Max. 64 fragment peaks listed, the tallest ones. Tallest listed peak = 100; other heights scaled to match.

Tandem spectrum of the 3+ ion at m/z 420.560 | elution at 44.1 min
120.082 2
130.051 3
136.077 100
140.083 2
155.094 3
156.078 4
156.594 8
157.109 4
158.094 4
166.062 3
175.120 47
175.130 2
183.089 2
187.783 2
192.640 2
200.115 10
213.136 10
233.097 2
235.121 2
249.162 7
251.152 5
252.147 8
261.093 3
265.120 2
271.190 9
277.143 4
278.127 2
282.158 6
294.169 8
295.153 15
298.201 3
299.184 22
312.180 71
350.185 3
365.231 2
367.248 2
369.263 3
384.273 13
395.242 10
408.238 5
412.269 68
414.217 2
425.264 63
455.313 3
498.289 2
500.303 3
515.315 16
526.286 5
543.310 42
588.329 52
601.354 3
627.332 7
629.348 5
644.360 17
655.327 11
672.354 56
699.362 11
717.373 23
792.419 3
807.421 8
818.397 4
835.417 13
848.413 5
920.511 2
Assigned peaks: Imm-Y 136.077, y2++ 156.594, y1-H2O+ 157.109, y1-NH3+ 158.094, y1+ 175.120, b1+ 200.115, y3++ 213.136, internal ME-CO 233.097, internal IH 251.152, internal ME 261.093, a2+ 271.190, b2-NH3+ 282.158, y2-H2O+ 294.169, y2-NH3+ 295.153, b2+ 299.184, y2+ 312.180, y5-H2O++ 350.185, a3+ 384.273, b3-NH3+ 395.242, y3-NH3+ 408.238, b3+ 412.269, internal YIH 414.217, y3+ 425.264, a4+ 515.315, b4-NH3+ 526.286, b4+ 543.310, y4+ 588.329, a5+ 644.360, b5-NH3+ 655.327, b5+ 672.354, y5-H2O+ 699.362, y5+ 717.373, a6+ 807.421, b6-NH3+ 818.397, b6+ 835.417, y6+ 848.413
Peptide call: [Carbamyl]-RVLMEYIHR, 0.90
Elemental formula: C55H90N18O14S
Calculated monoisotopic mass: 1258.6605 Da
Intensity explained: 90%
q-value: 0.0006
Source protein: Ribosomal protein L19 (LOC113496638, A0A7E5VTX2)
Location: 136-144
Precursor neutral mass: 1258.658 Da

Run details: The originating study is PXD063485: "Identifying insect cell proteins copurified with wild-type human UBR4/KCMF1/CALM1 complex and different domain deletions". The biological source of the sample is Trichoplusia ni. Sample conditions: strain: High Five cells; material: purified recombinant human UBR4/KCMF1/CALM1 complex with copurified insect proteins; extract: HisTrap affinity and size-exclusion purification. Peptides were generated by digestion with trypsin. Instrument and fragmentation method: Orbitrap Exploris 480, HCD.